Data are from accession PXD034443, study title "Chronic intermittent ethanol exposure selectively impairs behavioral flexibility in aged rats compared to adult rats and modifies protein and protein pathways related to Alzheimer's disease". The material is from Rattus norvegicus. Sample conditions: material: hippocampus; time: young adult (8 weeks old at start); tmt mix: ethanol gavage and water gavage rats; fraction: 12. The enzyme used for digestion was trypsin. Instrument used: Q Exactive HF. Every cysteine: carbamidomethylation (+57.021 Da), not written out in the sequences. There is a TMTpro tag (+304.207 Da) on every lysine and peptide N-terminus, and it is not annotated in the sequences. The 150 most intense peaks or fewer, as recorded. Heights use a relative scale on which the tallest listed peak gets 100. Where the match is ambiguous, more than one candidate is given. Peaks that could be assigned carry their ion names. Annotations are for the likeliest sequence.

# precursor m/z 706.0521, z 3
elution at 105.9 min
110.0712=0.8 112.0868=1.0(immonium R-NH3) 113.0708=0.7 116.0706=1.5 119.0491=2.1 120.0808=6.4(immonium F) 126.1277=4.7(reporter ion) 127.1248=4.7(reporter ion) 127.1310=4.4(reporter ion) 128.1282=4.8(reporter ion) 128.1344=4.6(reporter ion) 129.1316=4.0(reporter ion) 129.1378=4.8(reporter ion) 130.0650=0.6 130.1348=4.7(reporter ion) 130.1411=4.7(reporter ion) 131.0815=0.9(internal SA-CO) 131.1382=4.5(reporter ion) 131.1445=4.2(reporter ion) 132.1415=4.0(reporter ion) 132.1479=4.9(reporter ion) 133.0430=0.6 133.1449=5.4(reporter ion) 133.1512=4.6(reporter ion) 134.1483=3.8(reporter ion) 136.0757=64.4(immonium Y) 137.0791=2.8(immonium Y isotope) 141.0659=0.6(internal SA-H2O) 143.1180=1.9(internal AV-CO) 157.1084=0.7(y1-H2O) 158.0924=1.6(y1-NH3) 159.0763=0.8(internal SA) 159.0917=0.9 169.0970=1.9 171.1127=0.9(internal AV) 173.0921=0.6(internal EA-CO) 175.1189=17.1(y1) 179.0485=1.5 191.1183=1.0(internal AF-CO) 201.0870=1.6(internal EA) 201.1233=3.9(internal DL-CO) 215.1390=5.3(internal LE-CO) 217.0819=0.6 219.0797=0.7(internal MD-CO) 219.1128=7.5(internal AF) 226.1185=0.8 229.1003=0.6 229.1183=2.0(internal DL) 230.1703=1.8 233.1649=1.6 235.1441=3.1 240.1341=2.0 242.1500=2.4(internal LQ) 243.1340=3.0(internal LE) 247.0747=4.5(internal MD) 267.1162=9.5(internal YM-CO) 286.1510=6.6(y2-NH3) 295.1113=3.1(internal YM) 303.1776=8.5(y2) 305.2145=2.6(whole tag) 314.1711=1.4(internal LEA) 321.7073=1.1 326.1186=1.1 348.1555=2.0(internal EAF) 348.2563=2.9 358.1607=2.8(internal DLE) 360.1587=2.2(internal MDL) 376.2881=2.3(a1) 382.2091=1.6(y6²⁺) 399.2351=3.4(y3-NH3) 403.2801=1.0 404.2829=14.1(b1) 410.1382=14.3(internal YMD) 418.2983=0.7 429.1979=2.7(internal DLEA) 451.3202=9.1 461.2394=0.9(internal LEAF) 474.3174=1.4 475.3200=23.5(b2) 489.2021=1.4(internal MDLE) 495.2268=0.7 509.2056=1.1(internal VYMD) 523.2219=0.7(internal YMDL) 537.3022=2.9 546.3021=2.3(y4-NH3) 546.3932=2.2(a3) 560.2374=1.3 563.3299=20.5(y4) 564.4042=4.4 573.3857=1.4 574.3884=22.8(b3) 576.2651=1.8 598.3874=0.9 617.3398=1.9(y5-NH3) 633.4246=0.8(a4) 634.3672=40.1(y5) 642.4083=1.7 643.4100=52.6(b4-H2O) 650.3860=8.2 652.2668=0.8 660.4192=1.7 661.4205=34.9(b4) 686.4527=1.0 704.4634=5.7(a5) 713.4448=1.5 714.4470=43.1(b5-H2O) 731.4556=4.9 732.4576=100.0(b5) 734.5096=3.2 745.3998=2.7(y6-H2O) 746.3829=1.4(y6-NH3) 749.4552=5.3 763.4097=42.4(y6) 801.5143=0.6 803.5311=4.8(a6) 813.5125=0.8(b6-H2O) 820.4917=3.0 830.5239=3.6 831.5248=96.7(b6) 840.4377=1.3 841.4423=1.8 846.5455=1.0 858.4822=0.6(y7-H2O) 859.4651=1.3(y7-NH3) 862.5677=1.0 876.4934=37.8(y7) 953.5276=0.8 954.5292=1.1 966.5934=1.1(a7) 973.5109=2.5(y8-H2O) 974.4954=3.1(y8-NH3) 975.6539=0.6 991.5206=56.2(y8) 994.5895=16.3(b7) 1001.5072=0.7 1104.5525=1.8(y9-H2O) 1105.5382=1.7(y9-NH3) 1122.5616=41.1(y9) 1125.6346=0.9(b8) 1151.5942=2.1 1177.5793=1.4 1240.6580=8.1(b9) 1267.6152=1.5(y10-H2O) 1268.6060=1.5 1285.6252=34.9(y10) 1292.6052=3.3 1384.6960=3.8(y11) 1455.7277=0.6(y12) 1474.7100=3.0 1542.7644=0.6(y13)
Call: VAVSAVYMDLEAFLQR
Chance of being right: 0.99
Chemical formula: C90[13C]7H155N21[15N]2O27S
Theoretical neutral mass: 2115.1359 Da
Mass error: -0.7 ppm
Intensity explained: 90%
Measured neutral mass: 2115.134 Da
Residues whose order the peaks leave open: F13-L14
Probable co-eluting peptide: MTLVASEDYGDTLAAIQGLLK, 4+, precursor 705.14. Ions: y1 451.3202, b2 537.3022, y2 564.4042, b3 650.3860, y4 734.5096, b4 749.4552, b5 820.4917, y5 862.5677, y6 975.6539, b8 1151.5942